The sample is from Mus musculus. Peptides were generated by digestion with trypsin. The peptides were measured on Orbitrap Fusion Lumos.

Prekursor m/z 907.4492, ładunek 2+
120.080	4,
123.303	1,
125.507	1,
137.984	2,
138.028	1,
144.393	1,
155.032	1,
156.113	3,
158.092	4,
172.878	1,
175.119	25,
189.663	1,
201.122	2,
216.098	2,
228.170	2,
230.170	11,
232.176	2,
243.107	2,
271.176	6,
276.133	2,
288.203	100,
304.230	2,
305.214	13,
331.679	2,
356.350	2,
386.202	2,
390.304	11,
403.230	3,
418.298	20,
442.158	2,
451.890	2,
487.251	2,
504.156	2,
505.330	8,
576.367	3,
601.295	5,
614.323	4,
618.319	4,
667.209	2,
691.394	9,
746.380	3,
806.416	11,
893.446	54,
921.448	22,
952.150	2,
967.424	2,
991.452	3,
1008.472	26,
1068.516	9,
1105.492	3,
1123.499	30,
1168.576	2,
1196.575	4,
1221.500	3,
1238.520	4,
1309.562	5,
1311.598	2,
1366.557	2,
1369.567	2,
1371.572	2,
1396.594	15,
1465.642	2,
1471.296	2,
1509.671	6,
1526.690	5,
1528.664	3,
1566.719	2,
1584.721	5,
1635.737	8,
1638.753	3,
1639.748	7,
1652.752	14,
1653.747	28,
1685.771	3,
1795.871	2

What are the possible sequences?
1. [TMTpro]-LSADDDFQNTDLR, 0.99

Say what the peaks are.
175.119 = y1, 288.203 = y2, 403.230 = y3, 618.319 = y5, 746.380 = y6, 893.446 = y7, 1008.472 = y8, 1123.499 = y9, 1238.520 = y10, 1309.562 = y11, 1396.594 = y12, 418.298 = b1, 505.330 = b2, 576.367 = b3, 691.394 = b4, 806.416 = b5, 921.448 = b6, 1068.516 = b7, 1196.575 = b8, 1526.690 = b11, 158.092 = y1-NH3, 271.176 = y2-NH3, 386.202 = y3-NH3, 487.251 = y4-NH3, 601.295 = y5-NH3, 991.452 = y8-NH3, 1105.492 = y9-H2O, 1221.500 = y10-NH3, 1509.671 = b11-NH3, 390.304 = a1, 1168.576 = a8, 216.098 = int. NT, 243.107 = int. QN, 276.133 = int. FQ, 120.080 = immonium F, 305.214 = whole tag

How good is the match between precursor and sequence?
The calculated m/z comes out at 907.4480, for an error of +1.3 ppm.

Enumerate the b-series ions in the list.
b1, b2, b3, b4, b5, b6, b7, b8 and b11.

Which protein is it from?
Deoxynucleoside triphosphate triphosphohydrolase SAMHD1 (Samhd1, Q60710), residues 63 to 75.